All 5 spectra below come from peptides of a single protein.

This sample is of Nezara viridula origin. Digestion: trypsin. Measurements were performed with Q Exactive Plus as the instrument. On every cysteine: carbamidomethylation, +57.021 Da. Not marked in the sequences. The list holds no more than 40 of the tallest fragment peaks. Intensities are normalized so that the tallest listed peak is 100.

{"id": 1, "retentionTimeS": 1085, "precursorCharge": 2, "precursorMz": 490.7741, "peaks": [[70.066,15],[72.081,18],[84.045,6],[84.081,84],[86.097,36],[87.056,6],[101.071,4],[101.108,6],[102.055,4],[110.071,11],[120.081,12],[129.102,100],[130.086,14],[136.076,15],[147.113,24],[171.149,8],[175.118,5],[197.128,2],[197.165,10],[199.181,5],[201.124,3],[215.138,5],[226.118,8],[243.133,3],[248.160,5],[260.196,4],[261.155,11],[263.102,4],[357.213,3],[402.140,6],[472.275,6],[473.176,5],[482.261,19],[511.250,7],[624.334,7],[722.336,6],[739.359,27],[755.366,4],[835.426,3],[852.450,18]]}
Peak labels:
- y1+ +K, 147.113
- y2+ +N, 261.155
- y4+ +SY, 511.250
- y5+ +L, 624.334
- y6+ +D, 739.359
- y7+ +I, 852.450
- b3+ +KID, 357.213
- y1-H2O+, 129.102
- y1-NH3+, 130.086
- y6-NH3+, 722.336
- a1+, 101.108
- precursor-NH3++, 482.261
- imm. K-NH3, 84.081
- imm. L/I, 86.097
- imm. N, 87.056
- imm. Y, 136.076
Best candidate: KIDLSYNK - 0.99

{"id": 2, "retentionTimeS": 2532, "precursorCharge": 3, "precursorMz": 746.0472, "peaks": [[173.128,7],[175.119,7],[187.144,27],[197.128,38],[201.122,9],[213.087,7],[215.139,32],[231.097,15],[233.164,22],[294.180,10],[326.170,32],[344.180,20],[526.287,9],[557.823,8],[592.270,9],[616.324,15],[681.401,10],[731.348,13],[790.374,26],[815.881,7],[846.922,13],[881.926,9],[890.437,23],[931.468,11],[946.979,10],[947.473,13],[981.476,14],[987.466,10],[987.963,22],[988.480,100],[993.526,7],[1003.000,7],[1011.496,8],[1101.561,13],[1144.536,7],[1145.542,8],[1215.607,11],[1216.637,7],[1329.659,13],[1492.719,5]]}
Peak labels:
- y2+ +FK, 294.180
- y5+ +HNA, 616.324
- y6+ +D, 731.348
- y8+ +SI, 931.468
- y9+ +G, 988.480
- y10+ +I, 1101.561
- y11+ +N, 1215.607
- y12+ +N, 1329.659
- y13+ +Y, 1492.719
- y14++ +S, 790.374
- y15++ +L, 846.922
- y16++ +S, 890.437
- y17++ +L, 946.979
- y18++ +E, 1011.496
- b2+ +LT, 215.139
- b3+ +E, 344.180
- y16-NH3++, 881.926
- y18-NH3++, 1003.000
- b2-H2O+, 197.128
- b3-H2O+, 326.170
- b5-H2O+, 526.287
- a2+, 187.144
- int(LS-CO), 173.128
- int(LS), 201.122
- int(TE-H2O), 213.087
- int(TE), 231.097
- y17++ 13C, 947.473
Best candidate: LTELSLSYNNIGSIDHNAFK - 0.99

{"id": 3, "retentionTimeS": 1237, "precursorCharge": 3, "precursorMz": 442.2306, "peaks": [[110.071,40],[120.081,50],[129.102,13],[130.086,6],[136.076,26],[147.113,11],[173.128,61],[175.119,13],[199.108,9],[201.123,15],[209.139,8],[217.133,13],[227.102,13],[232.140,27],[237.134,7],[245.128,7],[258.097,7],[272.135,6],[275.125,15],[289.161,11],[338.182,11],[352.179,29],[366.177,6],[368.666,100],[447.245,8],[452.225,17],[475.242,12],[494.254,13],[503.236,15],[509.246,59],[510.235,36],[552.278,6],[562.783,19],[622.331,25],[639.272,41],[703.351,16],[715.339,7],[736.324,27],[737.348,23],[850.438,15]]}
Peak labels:
- y1+ +R, 175.119
- y2+ +N, 289.161
- y3+ +Y, 452.225
- y4+ +G, 509.246
- y5+ +L, 622.331
- y7+ +LD, 850.438
- y8++ +H, 494.254
- y9++ +H, 562.783
- b2+ +SL, 201.123
- b3+ +H, 338.182
- b4+ +H, 475.242
- b6+ +LD, 703.351
- b6++, 352.179
- y2-NH3+, 272.135
- a2+, 173.128
- a4+, 447.245
- int(HH), 275.125
- int(HLD), 366.177
- int(HHLD), 503.236
- imm. H, 110.071
- imm. Y, 136.076
Best candidate: SLHHLDLGYNR - 0.99

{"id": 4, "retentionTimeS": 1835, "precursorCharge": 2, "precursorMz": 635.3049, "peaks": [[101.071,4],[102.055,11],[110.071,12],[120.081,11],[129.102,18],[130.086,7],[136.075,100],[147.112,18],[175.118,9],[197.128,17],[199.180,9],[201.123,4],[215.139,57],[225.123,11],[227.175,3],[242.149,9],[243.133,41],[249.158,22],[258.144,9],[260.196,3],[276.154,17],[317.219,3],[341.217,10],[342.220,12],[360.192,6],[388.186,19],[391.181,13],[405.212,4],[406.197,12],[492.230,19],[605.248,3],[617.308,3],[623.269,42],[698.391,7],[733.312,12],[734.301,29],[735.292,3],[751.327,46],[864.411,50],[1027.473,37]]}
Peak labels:
- y1+ +K, 147.112
- y2+ +E, 276.154
- y3+ +D, 391.181
- y4+ +T, 492.230
- y5+ +M, 623.269
- y6+ +Q, 751.327
- y7+ +L, 864.411
- y8+ +Y, 1027.473
- b2+ +EL, 243.133
- b3+ +Y, 406.197
- y1-H2O+, 129.102
- y1-NH3+, 130.086
- y2-H2O+, 258.144
- y6-H2O+, 733.312
- y6-NH3+, 734.301
- b2-H2O+, 225.123
- b3-H2O+, 388.186
- a1+, 102.055
- a2+, 215.139
- int(LQ), 242.149
- int(YLQ), 405.212
- imm. Q, 101.071
- imm. Y, 136.075
Best candidate: ELYLQMTDEK - 0.99

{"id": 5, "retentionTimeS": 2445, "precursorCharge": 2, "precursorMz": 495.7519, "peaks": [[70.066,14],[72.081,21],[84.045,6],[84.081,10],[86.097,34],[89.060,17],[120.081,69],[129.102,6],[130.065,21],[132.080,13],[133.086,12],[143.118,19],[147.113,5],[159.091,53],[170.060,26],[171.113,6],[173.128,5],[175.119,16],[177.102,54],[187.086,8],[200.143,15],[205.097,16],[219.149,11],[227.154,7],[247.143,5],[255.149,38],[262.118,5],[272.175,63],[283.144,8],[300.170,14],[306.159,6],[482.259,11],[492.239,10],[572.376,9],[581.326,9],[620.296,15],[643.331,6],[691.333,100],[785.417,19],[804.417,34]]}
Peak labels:
- y1+ +R, 175.119
- y2+ +M, 306.159
- y3+ +W, 492.239
- y4+ +Q, 620.296
- y5+ +A, 691.333
- y6+ +L, 804.417
- b2+ +WL, 300.170
- a2+, 272.175
- imm. Q-NH3, 84.045
- imm. L/I, 86.097
- imm. W, 159.091
Best candidate: WLAQWMR - 0.99

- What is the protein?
  Chaoptin (NEZAVI_LOCUS12433, A0A9P0HLM2).

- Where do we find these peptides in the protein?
  KIDLSYNK (309-316), SLHHLDLGYNR (401-411), LTELSLSYNNIGSIDHNAFK (451-470), ELYLQMTDEK (1034-1043), WLAQWMR (1159-1165).

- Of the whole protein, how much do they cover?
  Of 1255 residues, they cover 56 (4%).